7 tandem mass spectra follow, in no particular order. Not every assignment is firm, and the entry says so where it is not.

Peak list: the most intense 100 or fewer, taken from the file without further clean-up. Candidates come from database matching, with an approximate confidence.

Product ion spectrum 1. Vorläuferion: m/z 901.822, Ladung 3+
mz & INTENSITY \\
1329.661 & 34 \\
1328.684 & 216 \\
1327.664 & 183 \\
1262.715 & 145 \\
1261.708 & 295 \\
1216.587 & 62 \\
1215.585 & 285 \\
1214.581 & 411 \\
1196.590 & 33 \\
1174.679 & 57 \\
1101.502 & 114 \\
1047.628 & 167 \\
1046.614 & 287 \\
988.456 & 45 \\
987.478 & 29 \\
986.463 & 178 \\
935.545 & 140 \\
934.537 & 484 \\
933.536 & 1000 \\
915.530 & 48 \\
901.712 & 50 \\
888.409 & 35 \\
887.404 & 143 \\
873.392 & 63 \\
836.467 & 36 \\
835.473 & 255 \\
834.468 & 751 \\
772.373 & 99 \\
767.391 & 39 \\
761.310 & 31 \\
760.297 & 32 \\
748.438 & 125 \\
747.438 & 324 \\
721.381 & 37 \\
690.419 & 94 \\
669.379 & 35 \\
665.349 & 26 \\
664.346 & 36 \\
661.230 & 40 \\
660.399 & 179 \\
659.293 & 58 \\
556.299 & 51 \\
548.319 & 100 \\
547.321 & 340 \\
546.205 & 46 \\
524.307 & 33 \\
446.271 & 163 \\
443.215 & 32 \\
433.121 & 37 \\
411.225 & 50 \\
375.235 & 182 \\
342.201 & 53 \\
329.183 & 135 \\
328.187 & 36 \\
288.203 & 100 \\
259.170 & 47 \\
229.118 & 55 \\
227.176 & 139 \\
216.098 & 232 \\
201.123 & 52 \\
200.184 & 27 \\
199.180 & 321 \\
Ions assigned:
- 288.203: y2
- 375.235: y3
- 446.271: y4
- 547.321: y5
- 660.399: y6
- 747.438: y7
- 834.468: y8
- 933.536: y9
- 1046.614: y10
- 1174.679: y11
- 915.530: y9-H2O
- 199.180: internal-LI-CO
- 201.123: internal-SI
- 216.098: internal-TN
- 227.176: internal-LI
- 229.118: internal-LN[Deamidated]
- 329.183: internal-TNL
- 200.184: internal-LI-CO 13C
- 748.438: y7 13C
- 835.473: y8 13C
- 934.537: y9 13C
- 935.545: y9 13C2
Possible sequences:
1) ERPTYTNLN[Deamidated]RLIGQIVSSITASLR - 40%
2) ERPTYTN[Deamidated]LNRLIGQIVSSITASLR - 25%
3) ERPTYTNLNRLIGQIVSSITASLR selected as M+1 - 20%
4) something else - 15%

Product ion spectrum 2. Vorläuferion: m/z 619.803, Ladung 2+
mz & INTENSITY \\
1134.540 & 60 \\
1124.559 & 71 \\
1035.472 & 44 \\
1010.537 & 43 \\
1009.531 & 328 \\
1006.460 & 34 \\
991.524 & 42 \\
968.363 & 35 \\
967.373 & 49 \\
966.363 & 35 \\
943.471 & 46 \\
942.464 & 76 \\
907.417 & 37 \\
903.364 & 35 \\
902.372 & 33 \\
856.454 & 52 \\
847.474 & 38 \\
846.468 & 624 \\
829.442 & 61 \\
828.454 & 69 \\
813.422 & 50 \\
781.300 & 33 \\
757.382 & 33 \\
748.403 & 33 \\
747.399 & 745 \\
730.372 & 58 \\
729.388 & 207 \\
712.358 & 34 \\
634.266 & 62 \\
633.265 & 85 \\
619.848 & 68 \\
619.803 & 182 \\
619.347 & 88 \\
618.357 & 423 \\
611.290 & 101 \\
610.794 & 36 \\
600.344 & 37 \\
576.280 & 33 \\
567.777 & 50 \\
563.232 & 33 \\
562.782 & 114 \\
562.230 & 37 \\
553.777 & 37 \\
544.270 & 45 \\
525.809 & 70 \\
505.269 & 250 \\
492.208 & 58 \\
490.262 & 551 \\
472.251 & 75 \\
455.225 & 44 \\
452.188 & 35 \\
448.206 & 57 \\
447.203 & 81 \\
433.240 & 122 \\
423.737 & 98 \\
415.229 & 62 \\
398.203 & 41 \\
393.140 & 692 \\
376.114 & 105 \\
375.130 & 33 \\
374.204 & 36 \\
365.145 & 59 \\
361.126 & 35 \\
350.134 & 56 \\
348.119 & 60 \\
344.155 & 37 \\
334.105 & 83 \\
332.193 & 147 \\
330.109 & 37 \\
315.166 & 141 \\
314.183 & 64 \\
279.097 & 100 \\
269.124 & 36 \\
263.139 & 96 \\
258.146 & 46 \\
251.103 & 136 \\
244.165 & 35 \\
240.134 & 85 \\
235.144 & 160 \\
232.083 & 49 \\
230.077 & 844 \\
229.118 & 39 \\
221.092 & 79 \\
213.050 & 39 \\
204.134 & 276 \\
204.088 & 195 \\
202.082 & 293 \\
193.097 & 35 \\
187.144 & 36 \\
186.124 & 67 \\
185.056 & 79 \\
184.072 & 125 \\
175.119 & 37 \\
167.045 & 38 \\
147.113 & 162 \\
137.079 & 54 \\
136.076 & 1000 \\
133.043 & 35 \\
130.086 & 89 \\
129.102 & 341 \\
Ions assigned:
- 147.113: y1
- 204.134: y2
- 332.193: y3
- 433.240: y4
- 490.262: y5
- 747.399: y7
- 374.204: y7++
- 846.468: y8
- 423.737: y8++
- 1009.531: y9
- 505.269: y9++
- 1124.559: y10
- 562.782: y10++
- 230.077: b2
- 393.140: b3
- 492.208: b4
- 907.417: b8
- 1035.472: b9
- 129.102: y1-H2O
- 130.086: y1-NH3
- 186.124: y2-H2O
- 314.183: y3-H2O
- 315.166: y3-NH3
- 415.229: y4-H2O
- 472.251: y5-H2O
- 600.344: y6-H2O
- 729.388: y7-H2O
- 730.372: y7-NH3
- 828.454: y8-H2O
- 829.442: y8-NH3
- 991.524: y9-H2O
- 553.777: y10-H2O++
- 213.050: b2-NH3
- 375.130: b3-H2O
- 376.114: b3-NH3
- 202.082: a2
- 365.145: a3
- 610.794: parent-H2O++
- 611.290: parent-NH3++
- 619.803: parent++
- 229.118: internal-VE
- 235.144: internal-YV-CO
- 240.134: internal-EK-H2O
- 251.103: internal-DY-CO
- 258.146: internal-EK
- 263.139: internal-YV
- 279.097: internal-DY
- 344.155: internal-GTQG
- 136.076: imm(Y)
- 137.079: imm(Y) 13C
- 748.403: y7 13C
- 847.474: y8 13C
- 1010.537: y9 13C
Possible sequences:
1) NDYVEKGTQGK - 99%
Modifications: none; Molecular formula: C52H83N15O20; Source protein: Alpha-1-antitrypsin (SERPINA1, P01009); Stretches of unproven order: E5-K6

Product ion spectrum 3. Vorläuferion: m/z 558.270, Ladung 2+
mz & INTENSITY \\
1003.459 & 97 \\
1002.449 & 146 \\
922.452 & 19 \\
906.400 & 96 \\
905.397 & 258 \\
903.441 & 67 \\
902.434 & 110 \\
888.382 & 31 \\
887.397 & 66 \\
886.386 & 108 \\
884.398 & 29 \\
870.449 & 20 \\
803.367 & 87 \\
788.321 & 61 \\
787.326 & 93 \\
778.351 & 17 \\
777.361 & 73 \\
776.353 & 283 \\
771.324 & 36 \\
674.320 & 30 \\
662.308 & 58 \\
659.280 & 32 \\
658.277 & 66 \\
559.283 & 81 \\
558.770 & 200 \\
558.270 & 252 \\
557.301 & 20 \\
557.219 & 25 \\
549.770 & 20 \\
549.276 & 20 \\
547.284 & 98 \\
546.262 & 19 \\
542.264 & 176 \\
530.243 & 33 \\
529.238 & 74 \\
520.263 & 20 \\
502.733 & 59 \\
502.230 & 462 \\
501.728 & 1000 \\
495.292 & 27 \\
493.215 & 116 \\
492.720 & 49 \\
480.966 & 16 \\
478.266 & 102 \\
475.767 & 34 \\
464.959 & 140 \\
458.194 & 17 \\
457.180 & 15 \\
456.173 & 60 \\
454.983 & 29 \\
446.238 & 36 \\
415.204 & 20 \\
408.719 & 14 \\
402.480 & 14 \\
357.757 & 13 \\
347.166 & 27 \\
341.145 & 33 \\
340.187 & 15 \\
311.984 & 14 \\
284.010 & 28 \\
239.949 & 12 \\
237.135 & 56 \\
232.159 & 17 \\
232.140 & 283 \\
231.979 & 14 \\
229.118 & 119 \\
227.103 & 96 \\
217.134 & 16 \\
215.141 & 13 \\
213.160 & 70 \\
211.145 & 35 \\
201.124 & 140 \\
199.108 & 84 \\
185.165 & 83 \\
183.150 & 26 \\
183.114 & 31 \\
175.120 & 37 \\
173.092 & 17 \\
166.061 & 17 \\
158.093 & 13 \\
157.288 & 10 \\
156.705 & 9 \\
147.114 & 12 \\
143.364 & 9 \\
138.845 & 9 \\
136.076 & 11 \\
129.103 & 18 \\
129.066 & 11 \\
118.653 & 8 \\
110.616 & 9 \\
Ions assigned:
- 175.120: y1
- 232.140: y2
- 347.166: y3
- 446.238: y4
- 547.284: y5
- 662.308: y6
- 776.353: y7
- 905.397: y8
- 1002.449: y9
- 501.728: y9++
- 211.145: b2
- 340.187: b3
- 884.398: b8
- 158.093: y1-NH3
- 492.720: y9-H2O++
- 493.215: y9-NH3++
- 183.150: a2
- 558.270: parent++
- 183.114: internal-TV-H2O
- 199.108: internal-PE-CO
- 201.124: internal-TV
- 227.103: internal-PE
- 341.145: internal-PEN
- 456.173: internal-PEND
- 557.219: internal-PENDT
- 457.180: internal-PEND 13C
- 502.230: y9++ 13C
- 502.733: y9++ 13C2
- 558.770: parent++ 13C
- 777.361: y7 13C
- 906.400: y8 13C
- 1003.459: y9 13C
Possible sequences:
1) IPENDTVDGR - 99%
Modifications: none; Molecular formula: C45H74N14O19; Source protein: Protein TFG (TFG, Q92734); Stretches of unproven order: none

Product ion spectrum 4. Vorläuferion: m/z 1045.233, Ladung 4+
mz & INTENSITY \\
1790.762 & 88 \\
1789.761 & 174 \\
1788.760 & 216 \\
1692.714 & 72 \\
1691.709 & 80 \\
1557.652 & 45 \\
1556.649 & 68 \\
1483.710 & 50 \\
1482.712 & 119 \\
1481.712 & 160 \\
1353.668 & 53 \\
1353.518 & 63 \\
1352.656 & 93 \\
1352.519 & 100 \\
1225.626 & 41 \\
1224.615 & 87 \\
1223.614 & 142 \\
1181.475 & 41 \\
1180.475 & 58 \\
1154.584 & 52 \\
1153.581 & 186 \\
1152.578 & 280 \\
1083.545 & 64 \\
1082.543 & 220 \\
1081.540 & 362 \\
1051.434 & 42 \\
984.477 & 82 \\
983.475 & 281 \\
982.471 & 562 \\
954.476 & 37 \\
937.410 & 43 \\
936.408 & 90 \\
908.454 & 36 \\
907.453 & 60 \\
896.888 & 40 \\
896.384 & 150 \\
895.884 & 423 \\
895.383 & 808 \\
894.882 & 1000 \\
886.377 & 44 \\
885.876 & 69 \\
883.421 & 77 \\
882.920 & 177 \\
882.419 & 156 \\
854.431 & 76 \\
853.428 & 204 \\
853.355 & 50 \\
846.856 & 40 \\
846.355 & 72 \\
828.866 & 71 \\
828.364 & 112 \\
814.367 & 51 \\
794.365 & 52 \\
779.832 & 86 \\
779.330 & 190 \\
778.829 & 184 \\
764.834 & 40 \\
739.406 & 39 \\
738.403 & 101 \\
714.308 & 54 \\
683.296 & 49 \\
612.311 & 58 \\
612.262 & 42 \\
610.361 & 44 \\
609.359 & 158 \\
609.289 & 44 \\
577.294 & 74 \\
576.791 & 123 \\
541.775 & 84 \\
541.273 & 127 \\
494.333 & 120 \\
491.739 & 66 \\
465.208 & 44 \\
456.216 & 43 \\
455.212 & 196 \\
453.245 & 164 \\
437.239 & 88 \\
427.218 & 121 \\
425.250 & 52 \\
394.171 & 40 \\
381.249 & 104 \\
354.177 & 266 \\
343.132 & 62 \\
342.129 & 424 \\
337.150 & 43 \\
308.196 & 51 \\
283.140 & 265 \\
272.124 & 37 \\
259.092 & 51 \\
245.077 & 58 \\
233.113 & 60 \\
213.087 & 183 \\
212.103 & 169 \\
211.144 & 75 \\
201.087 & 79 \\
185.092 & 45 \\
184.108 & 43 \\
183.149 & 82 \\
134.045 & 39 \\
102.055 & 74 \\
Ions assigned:
- 134.045: y1
- 233.113: y2
- 936.408: y8
- 1051.434: y9
- 1180.475: y10
- 1352.519: y12
- 1691.709: y15
- 846.355: y15++
- 1788.760: y16
- 894.882: y16++
- 885.876: y16-H2O++
- 308.196: b3-H2O
- 272.124: internal-AAE
- 283.140: internal-PNA
- 342.129: internal-PDE
- 354.177: internal-PNAA
- 437.239: internal-EIPP
- 453.245: internal-PNAAV
- 455.212: internal-PDEI
- 609.289: internal-PPLEGD
- 102.055: imm(E)
- 343.132: internal-PDE 13C
- 456.216: internal-PDEI 13C
- 846.856: y15++ 13C
- 886.377: y16-H2O++ 13C
- 895.383: y16++ 13C
- 895.884: y16++ 13C2
- 896.384: y16++ 13C3
- 937.410: y8 13C
- 1181.475: y10 13C
- 1353.518: y12 13C
- 1692.714: y15 13C
- 1789.761: y16 13C
- 1790.762: y16 13C2
Possible sequences:
1) [Acetyl]-LGLGIDEDEVAAEEPNAAVPDEIPPLEGDEDASRMEEVD - 90%
Modifications: acetylation on the N-terminus; Molecular formula: C175H273N43O73S; Source protein: Heat shock protein HSP 90-beta (HSP90AB1, P08238); Stretches of unproven order: L1-I23, P25-E27, G28-D29, A32-E37

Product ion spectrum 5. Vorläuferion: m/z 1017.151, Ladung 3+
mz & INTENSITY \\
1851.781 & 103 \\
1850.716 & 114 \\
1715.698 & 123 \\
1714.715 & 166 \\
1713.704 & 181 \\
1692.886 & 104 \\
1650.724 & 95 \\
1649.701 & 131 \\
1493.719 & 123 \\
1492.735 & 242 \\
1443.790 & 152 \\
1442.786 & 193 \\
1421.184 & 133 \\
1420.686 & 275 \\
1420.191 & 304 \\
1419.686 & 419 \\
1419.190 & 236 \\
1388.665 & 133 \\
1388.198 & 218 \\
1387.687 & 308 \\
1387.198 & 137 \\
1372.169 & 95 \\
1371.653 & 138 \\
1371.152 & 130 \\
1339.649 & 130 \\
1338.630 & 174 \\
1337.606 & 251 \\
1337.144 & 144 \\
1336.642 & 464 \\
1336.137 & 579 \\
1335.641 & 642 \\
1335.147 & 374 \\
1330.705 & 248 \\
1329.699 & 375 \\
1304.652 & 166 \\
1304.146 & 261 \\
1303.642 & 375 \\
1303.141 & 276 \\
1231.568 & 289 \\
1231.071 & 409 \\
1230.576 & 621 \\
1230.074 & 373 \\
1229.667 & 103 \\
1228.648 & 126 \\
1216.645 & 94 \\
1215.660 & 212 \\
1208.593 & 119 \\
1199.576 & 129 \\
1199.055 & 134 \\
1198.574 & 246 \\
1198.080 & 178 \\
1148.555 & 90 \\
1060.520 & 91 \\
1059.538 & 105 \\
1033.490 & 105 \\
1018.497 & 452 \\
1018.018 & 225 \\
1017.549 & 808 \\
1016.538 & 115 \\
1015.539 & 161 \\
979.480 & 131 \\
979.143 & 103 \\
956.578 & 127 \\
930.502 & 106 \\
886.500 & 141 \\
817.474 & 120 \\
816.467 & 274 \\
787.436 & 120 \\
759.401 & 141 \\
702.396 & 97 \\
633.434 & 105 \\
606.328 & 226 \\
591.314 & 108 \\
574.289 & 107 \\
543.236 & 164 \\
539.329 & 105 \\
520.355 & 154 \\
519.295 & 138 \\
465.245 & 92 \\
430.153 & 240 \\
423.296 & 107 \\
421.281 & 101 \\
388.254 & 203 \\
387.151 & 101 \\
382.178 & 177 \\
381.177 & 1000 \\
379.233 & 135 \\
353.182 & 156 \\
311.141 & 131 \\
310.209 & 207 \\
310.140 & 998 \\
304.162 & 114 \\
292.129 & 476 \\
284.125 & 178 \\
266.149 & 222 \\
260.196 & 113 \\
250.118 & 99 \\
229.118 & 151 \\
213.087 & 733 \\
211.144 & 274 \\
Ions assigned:
- 260.196: y2
- 388.254: y4
- 519.295: y5
- 606.328: y6
- 816.467: y8
- 930.502: y9
- 1337.606: y12
- 1713.704: y16
- 1230.074: y22++
- 1335.147: y24++
- 1419.190: y26++
- 213.087: b2
- 310.140: b3
- 381.177: b4
- 591.314: b6
- 702.396: y7-NH3
- 1649.701: y16-CH4SO
- 1303.141: y24-CH4SO++
- 292.129: b3-H2O
- 353.182: a4
- 266.149: internal-PPA
- 379.233: internal-PAPL
- 421.281: internal-PLPL
- 423.296: internal-LPLV
- 633.434: internal-PLPLVI
- 311.141: b3 13C
- 382.178: b4 13C
- 817.474: y8 13C
- 1230.576: y22++ 13C
- 1231.071: y22++ 13C2
- 1231.568: y22++ 13C3
- 1303.642: y24-CH4SO++ 13C
- 1304.146: y24-CH4SO++ 13C2
- 1304.652: y24-CH4SO++ 13C3
- 1335.641: y24++ 13C
- 1336.137: y24++ 13C2
- 1336.642: y24++ 13C3
- 1419.686: y26++ 13C
- 1420.191: y26++ 13C2
- 1420.686: y26++ 13C3
- 1714.715: y16 13C
Possible sequences:
1) DPPAPLPLVIWHGM[Oxidation]GDSC[Carbamidomethyl]C[Carbamidomethyl]NPLSMGAIK - 99%
Modifications: oxidation on M14, carbamidomethylation on C18 and carbamidomethylation on C19; Molecular formula: C133H209N35O39S4; Source protein: Palmitoyl-protein thioesterase 1 (PPT1, P50897); Stretches of unproven order: D1-P2, P5-L6, P7-H12, G13-D16, S17-C19, P21-L22, G25-A26, I27-K28

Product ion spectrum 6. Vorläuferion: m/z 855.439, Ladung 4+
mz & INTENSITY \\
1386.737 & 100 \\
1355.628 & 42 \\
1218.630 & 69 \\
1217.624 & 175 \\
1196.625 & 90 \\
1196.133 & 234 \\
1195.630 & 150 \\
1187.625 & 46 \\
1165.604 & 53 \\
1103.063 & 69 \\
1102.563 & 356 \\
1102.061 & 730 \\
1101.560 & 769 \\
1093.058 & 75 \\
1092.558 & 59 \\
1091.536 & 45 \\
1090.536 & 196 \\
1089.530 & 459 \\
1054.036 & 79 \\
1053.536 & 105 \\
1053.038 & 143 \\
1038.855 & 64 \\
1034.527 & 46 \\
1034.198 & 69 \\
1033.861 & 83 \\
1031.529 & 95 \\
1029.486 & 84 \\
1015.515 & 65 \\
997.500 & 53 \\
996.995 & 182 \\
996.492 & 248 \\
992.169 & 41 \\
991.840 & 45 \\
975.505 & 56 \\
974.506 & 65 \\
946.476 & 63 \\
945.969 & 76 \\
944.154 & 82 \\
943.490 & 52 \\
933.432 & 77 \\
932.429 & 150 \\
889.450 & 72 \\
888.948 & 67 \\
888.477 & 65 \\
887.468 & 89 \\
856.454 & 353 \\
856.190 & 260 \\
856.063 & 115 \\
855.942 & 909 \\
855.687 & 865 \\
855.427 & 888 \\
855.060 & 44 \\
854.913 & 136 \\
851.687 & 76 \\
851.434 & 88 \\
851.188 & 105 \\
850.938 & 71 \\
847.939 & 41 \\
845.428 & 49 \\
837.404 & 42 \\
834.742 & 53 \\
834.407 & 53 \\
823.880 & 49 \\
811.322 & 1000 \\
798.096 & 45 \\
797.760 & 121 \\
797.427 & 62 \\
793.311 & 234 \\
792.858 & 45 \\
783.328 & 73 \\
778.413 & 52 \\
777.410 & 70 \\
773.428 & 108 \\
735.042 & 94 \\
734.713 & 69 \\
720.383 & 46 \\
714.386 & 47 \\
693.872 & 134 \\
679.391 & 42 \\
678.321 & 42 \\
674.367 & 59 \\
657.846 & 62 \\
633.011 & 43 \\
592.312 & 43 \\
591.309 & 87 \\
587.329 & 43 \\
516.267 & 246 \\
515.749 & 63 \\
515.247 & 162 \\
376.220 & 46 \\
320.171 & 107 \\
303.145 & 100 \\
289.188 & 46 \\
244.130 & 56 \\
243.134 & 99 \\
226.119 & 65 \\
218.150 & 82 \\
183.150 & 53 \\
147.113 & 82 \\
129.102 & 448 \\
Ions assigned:
- 147.113: y1
- 218.150: y2
- 289.188: y3
- 376.220: y4
- 591.309: y7
- 932.429: y10
- 1029.486: y11
- 515.247: y11++
- 888.948: y19++
- 945.969: y20++
- 996.492: y21++
- 1053.038: y22++
- 1101.560: y23++
- 734.713: y23+++
- 1165.604: y24++
- 777.410: y24+++
- 1033.861: y32+++
- 320.171: b2
- 587.329: b5
- 674.367: b6
- 773.428: b7
- 887.468: b8
- 974.506: b9
- 1089.530: b10
- 1217.624: b11
- 657.846: b12++
- 714.386: b13++
- 1195.630: b23++
- 797.427: b23+++
- 943.490: b27+++
- 129.102: y1-H2O
- 244.130: y6-NH3++
- 1092.558: y23-H2O++
- 303.145: b2-NH3
- 850.938: parent-H2O++++
- 851.188: parent-NH3++++
- 679.391: internal-PLTNPR
- 515.749: y11++ 13C
- 592.312: y7 13C
- 735.042: y23+++ 13C
- 797.760: b23+++ 13C
- 798.096: b23+++ 13C2
- 851.434: parent-NH3++++ 13C
- 851.687: parent-NH3++++ 13C2
- 888.477: b8 13C
- 889.450: y19++ 13C
- 933.432: y10 13C
- 946.476: y20++ 13C
- 975.505: b9 13C
- 996.995: y21++ 13C
- 997.500: y21++ 13C2
- 1034.198: y32+++ 13C
- 1034.527: y32+++ 13C2
- 1053.536: y22++ 13C
- 1054.036: y22++ 13C2
- 1090.536: b10 13C
- 1091.536: b10 13C2
- 1093.058: y23-H2O++ 13C
- 1102.061: y23++ 13C
- 1102.563: y23++ 13C2
- 1103.063: y23++ 13C3
- 1196.133: b23++ 13C
- 1196.625: b23++ 13C2
- 1218.630: b11 13C
Possible sequences:
1) YRPLGSVNSDKPLTNPRPPSVGGPPEDSGASAAK - 99%
Modifications: none; Molecular formula: C147H236N44O50; Source protein: PALM2-AKAP2 fusion protein (PALM2AKAP2, Q9Y2D5); Stretches of unproven order: Y1-R2, P3-G5, P16-G23, P25-D27, S28-A30

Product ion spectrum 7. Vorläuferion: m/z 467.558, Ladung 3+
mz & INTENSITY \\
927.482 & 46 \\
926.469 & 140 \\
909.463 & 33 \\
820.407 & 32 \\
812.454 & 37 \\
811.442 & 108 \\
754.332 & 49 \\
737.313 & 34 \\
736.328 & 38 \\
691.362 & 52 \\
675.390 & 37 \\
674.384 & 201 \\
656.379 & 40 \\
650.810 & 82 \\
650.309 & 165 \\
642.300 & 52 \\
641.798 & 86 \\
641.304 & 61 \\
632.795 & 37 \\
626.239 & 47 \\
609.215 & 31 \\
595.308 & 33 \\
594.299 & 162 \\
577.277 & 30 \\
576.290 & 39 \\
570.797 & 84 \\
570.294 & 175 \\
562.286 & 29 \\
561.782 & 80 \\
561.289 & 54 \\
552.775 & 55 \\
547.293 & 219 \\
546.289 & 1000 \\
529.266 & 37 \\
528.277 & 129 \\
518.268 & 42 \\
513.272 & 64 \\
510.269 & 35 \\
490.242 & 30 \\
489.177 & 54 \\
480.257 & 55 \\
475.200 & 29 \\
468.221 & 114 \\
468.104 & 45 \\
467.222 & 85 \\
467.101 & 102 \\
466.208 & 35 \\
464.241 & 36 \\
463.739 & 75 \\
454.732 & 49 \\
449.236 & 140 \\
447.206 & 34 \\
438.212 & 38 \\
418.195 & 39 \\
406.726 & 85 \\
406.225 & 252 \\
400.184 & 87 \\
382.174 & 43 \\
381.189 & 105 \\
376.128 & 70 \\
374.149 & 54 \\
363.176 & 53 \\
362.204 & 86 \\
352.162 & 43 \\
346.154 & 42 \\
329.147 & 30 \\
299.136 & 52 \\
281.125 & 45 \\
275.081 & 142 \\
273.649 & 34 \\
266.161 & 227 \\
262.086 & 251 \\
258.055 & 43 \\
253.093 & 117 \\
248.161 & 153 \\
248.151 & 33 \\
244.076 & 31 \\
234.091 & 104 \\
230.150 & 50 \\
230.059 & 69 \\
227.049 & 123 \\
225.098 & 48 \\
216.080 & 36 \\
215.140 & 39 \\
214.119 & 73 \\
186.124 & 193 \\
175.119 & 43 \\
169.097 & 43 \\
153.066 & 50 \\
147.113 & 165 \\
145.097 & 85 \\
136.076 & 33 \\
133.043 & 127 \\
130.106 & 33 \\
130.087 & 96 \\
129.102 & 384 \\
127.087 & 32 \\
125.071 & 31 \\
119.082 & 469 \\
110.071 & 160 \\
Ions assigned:
- 147.113: y1
- 248.161: y2
- 362.204: y3
- 449.236: y4
- 546.289: y5
- 273.649: y5++
- 674.384: y6
- 811.442: y7
- 406.225: y7++
- 926.469: y8
- 463.739: y8++
- 513.272: y9++
- 570.294: y10++
- 650.309: y11++
- 262.086: b2
- 376.128: b3
- 475.200: b4
- 129.102: y1-H2O
- 130.087: y1-NH3
- 230.150: y2-H2O
- 528.277: y5-H2O
- 529.266: y5-NH3
- 656.379: y6-H2O
- 454.732: y8-H2O++
- 561.289: y10-H2O++
- 561.782: y10-NH3++
- 641.304: y11-H2O++
- 641.798: y11-NH3++
- 244.076: b2-H2O
- 234.091: a2
- 447.206: a4
- 186.124: internal-NV-CO
- 214.119: internal-NV
- 225.098: internal-N[Deamidated]H-CO
- 253.093: internal-N[Deamidated]H
- 266.161: internal-HK
- 275.081: internal-C[Carbamidomethyl]N
- 281.125: internal-PSN-H2O
- 299.136: internal-PSN
- 329.147: internal-NVN[Deamidated]
- 352.162: internal-VN[Deamidated]H
- 374.149: internal-C[Carbamidomethyl]NV
- 381.189: internal-N[Deamidated]HK
- 400.184: internal-PSNT
- 466.208: internal-NVN[Deamidated]H
- 480.257: internal-VN[Deamidated]HK
- 489.177: internal-C[Carbamidomethyl]NVN[Deamidated]
- 110.071: imm(H)
- 133.043: imm(C(cam))
- 130.106: y1-H2O 13C
- 406.726: y7++ 13C
- 464.241: y8++ 13C
- 547.293: y5 13C
- 562.286: y10-NH3++ 13C
- 570.797: y10++ 13C
- 642.300: y11-NH3++ 13C
- 650.810: y11++ 13C
- 675.390: y6 13C
Possible sequences:
1) TC[Carbamidomethyl]NVN[Deamidated]HKPSNTK - 99%
Modifications: carbamidomethylation on C2 and deamidation on N5; Molecular formula: C56H93N19O21S; Source protein: Immunoglobulin heavy constant gamma 3 (IGHG3, P01860); Stretches of unproven order: none

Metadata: Taxon: Homo sapiens. Fragmentation was done with HCD.